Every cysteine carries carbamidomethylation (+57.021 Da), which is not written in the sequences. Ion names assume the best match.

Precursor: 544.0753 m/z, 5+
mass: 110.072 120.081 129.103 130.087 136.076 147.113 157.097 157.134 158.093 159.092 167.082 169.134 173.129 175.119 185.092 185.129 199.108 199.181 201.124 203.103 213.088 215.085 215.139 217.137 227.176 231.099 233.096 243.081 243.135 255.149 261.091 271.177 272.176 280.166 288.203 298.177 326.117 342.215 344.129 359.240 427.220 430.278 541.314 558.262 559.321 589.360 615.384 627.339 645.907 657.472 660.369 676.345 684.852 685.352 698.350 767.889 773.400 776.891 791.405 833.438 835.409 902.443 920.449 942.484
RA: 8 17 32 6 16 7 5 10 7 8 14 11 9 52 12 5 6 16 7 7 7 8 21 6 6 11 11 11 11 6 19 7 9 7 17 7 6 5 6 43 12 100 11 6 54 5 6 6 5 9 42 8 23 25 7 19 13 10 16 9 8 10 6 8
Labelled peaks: y1+ +R at 175.119, y2+ +L at 288.203, y3+ +A at 359.240, y4+ +A at 430.278, y5+ +E at 559.321, y5++ at 280.166, y6+ +T at 660.369, y7+ +M at 791.405, y8+ +E at 920.449, b7+ at 942.484, b10++ +PTL at 627.339, b11++ +D at 684.852, b13++ +PS at 776.891, b14++ +L at 833.438, y1-NH3+ at 158.093, y2-NH3+ at 271.177, y3-NH3+ at 342.215, y5-H2O+ at 541.314, y7-H2O+ at 773.400, y8-H2O+ at 902.443, b11-NH3++ at 676.345, b13-H2O++ at 767.889, PS-CO internal at 157.097, AL-CO internal at 157.134, PS-H2O internal at 167.082, SL-CO internal at 173.129, PS internal at 185.092, AL internal at 185.129, PT internal at 199.108, SL internal at 201.124, TE-CO internal at 203.103, DP internal at 213.088, MT-H2O internal at 215.085, TL internal at 215.139, TE internal at 231.099, MT internal at 233.096, ME-H2O internal at 243.081, EI internal at 243.135, ME internal at 261.091, PSL internal at 298.177, DPTL internal at 427.220, PSLME internal at 558.262, imm. H at 110.072, imm. Y at 136.076, b11++ iso1 at 685.352
Possible identities:
  KYEIHRDPTLDPSLMEMTEAALR - 0.99
Chemical formula: C117H190N32O38S2
Calculated monoisotopic mass: 2715.3360 Da
Precursor mass error: +1.5 ppm
Bond coverage: 13 of 22

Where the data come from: The analysed material came from Homo sapiens. Tandem mass spectra were obtained by HCD.